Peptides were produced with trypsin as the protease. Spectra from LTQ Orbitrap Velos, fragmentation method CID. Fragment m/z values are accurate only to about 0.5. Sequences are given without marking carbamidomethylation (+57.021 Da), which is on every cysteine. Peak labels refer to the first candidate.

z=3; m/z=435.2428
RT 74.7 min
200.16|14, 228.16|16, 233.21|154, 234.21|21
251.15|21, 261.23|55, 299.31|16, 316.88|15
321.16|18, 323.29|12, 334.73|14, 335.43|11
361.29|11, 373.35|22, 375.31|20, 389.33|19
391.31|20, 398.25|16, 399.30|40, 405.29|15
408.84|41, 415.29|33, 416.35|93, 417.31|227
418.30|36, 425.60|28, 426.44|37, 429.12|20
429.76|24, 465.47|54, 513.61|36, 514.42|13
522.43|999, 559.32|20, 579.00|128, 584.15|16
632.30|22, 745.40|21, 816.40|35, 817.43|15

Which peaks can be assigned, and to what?
- y5, 632.30
- y6, 745.40
- y6++, 373.35
- y7, 816.40
- y7++, 408.84
- y8++, 465.47
- y9++, 522.43
- y10++, 579.00
- b2, 261.23
- b3, 375.31
- b5, 559.32
- a2, 233.21
- y7 M+1, 817.43

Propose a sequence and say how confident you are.
FINLAINSFHK
Probability: 99%
Alternatives: none found

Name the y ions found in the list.
y5, y6, y7, y8, y9 and y10.

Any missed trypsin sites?
No.